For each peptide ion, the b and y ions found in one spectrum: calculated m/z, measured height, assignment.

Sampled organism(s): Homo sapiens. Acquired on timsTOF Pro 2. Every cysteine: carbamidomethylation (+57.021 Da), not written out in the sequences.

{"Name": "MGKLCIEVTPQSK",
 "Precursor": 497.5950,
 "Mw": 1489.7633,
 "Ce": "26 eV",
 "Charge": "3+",
 "peak_mz": [234.1448, 280.6556, 295.6431, 352.1851, 416.7064, 430.2483, 459.2562, 560.3038, 590.2789, 651.8579, 659.3723, 680.3687, 703.3630, 788.4149, 832.4056, 901.4989, 931.4740, 1061.5295, 1174.6136],
 "i": [45, 23, 100, 51, 51, 40, 38, 66, 33, 45, 41, 94, 9, 10, 10, 11, 62, 10, 27],
 "ion": ["y2", "y5²⁺", "b5²⁺", "b6²⁺", "b7²⁺", "b4", "y4", "y5", "b5", "y11²⁺", "y6", "y12²⁺", "b6", "y7", "b7", "y8", "b8", "y9", "y10"]}

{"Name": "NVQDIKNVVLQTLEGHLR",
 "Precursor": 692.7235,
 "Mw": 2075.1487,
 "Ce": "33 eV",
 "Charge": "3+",
 "peak_mz": [214.1186, 362.7086, 413.2325, 456.2509, 457.2041, 477.2618, 482.2834, 505.7851, 533.8038, 562.3271, 570.2882, 611.3260, 626.3564, 632.8723, 689.8937, 724.4100, 810.4832, 812.4261, 825.4577, 826.4543, 867.9967, 911.4945, 932.0260, 953.5163, 1010.5629, 1066.6003, 1123.6470, 1165.6688],
 "i": [100, 53, 45, 59, 81, 79, 75, 47, 58, 12, 50, 83, 36, 23, 23, 34, 61, 41, 50, 25, 37, 12, 26, 46, 10, 49, 69, 37],
 "ion": ["b2", "y6²⁺", "y7²⁺", "b8²⁺", "b4", "y8²⁺", "y4", "b9²⁺", "y9²⁺", "b10²⁺", "b5", "y5", "b11²⁺", "y11²⁺", "y12²⁺", "y6", "y14²⁺", "b7", "y7", "b15²⁺", "y15²⁺", "b8", "y16²⁺", "y8", "b9", "y9", "b10", "y10"]}

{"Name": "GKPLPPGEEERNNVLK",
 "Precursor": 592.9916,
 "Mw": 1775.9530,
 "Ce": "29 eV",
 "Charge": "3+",
 "peak_mz": [396.2605, 473.3082, 501.2724, 594.3044, 642.8307, 691.3572, 743.4523, 747.8992, 796.4255, 1187.6014, 1284.6543, 1381.7070],
 "i": [47, 26, 59, 33, 59, 100, 32, 57, 68, 34, 13, 11],
 "ion": ["b4", "y4", "y8²⁺", "y10²⁺", "y11²⁺", "y12²⁺", "y6", "y13²⁺", "y14²⁺", "y10", "y11", "y12"]}

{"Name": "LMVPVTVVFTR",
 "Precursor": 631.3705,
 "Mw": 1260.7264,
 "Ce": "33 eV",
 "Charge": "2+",
 "peak_mz": [245.1318, 441.2530, 522.3035, 621.3719, 722.4196, 918.5407],
 "i": [14, 41, 15, 36, 64, 100],
 "ion": ["b2", "b4", "y4", "y5", "y6", "y8"]}

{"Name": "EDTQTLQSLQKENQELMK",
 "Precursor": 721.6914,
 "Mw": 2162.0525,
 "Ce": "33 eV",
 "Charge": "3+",
 "peak_mz": [391.2374, 510.2632, 575.2308, 630.8345, 674.3505, 738.3798, 762.3815, 794.9218, 845.4456, 909.4749, 959.9988, 1019.5190, 1347.6937],
 "i": [24, 50, 45, 50, 89, 100, 31, 90, 74, 10, 41, 22, 22],
 "ion": ["y3", "y8²⁺", "b5", "y10²⁺", "y11²⁺", "y12²⁺", "y6", "y13²⁺", "y14²⁺", "y15²⁺", "y16²⁺", "y8", "y11"]}

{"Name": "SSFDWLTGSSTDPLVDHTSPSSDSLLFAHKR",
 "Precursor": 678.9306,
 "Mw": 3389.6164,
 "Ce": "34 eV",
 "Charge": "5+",
 "peak_mz": [437.1667, 440.2728, 511.3099, 543.8063, 623.2460, 658.3784, 679.3647, 771.4624, 841.9341, 884.5465, 899.4476, 948.9818, 971.5785, 1054.0502, 1162.0875, 1357.7223],
 "i": [31, 37, 27, 68, 41, 69, 15, 51, 52, 11, 35, 76, 30, 100, 22, 62],
 "ion": ["b4", "y3", "y4", "y9²⁺", "b5", "y5", "y12²⁺", "y6", "y15²⁺", "y7", "y16²⁺", "y17²⁺", "y8", "y19²⁺", "y21²⁺", "y12"]}

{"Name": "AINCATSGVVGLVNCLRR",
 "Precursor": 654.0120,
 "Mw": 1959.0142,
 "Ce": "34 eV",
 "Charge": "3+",
 "peak_mz": [299.1714, 444.3041, 494.2794, 543.8137, 621.8586, 665.3746, 715.8984, 718.3777, 751.4170, 817.4461, 831.4323, 888.4538, 893.4586, 987.5516, 1329.7419],
 "i": [15, 24, 54, 48, 46, 75, 100, 11, 24, 23, 25, 23, 43, 38, 6],
 "ion": ["b3", "y3", "y8²⁺", "y9²⁺", "y11²⁺", "y12²⁺", "y13²⁺", "y5", "y14²⁺", "y6", "y15²⁺", "y16²⁺", "b17²⁺", "y8", "y12"]}

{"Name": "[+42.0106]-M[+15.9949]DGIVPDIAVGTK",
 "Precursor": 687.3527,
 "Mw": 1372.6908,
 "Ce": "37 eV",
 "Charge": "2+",
 "peak_mz": [305.0802, 305.1819, 362.1017, 404.2504, 475.1857, 475.2875, 574.2542, 588.3715, 703.3985, 800.4512, 899.5197, 1012.6037, 1069.6252, 1184.6521],
 "i": [57, 22, 89, 19, 48, 37, 100, 50, 32, 30, 58, 10, 29, 30],
 "ion": ["b2", "y3", "b3", "y4", "b4", "y5", "b5", "y6", "y7", "y8", "y9", "y10", "y11", "y12"]}

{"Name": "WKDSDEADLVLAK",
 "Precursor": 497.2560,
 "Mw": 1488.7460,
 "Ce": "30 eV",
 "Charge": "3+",
 "peak_mz": [218.1499, 331.2340, 430.2085, 430.3024, 517.2405, 543.3865, 632.2675, 658.4134, 729.4505, 761.3101, 947.3741],
 "i": [83, 100, 50, 60, 69, 96, 27, 60, 36, 31, 80],
 "ion": ["y2", "y3", "b3", "y4", "b4", "y5", "b5", "y6", "y7", "b6", "b8"]}

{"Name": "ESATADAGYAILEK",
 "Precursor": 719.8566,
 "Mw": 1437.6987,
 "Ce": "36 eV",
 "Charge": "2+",
 "peak_mz": [288.1190, 389.1667, 389.2395, 460.2038, 502.3235, 575.2308, 646.2679, 736.4240, 793.4454, 864.4825, 979.5095, 1050.5466, 1151.5942, 1222.6313],
 "i": [70, 93, 29, 67, 35, 43, 100, 64, 14, 58, 59, 49, 17, 30],
 "ion": ["b3", "b4", "y3", "b5", "y4", "b6", "b7", "y6", "y7", "y8", "y9", "y10", "y11", "y12"]}